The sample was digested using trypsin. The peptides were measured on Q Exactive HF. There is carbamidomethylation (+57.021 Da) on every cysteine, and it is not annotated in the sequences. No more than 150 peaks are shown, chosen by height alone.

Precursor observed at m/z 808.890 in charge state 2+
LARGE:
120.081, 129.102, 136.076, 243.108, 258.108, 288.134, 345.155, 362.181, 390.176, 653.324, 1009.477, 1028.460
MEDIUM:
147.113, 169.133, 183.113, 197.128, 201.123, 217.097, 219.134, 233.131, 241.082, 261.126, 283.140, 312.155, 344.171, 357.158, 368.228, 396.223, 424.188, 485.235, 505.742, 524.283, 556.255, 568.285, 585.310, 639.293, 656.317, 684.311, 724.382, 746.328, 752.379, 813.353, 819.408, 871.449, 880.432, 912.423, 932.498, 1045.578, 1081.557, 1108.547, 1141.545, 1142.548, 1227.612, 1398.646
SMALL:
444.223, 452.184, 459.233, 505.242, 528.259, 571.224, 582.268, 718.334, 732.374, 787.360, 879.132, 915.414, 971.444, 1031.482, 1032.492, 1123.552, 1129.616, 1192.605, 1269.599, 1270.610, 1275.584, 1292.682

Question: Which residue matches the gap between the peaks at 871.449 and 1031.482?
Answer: The peaks are 160.033 apart, matching cysteine (C) with carbamidomethylation with residue mass 160.031.

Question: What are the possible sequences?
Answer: GGAGFPVCPAGGIQEVT
Certainty: 0.99

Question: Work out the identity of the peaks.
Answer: 362.181 a5, 390.176 b5, 120.081 immonium F, 243.108 b4, 1028.460 b12, 357.158 int(PVC), 201.123 y2-H2O, 219.134 y2, 524.283 int(PAGGIQ), 871.449 y9, 1227.612 y12, 746.328 b8, 396.223 int(PAGGI), 1142.548 b13 13C, 283.140 int(PAGG), 1141.545 b13, 1398.646 b15, 568.285 b7-H2O, 1032.492 y10 13C, 582.268 int(PVCPAG), 718.334 a8, 1031.482 y10, 971.444 b11, 1270.610 b14 13C, 1269.599 b14

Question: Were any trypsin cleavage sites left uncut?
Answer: Count: 0.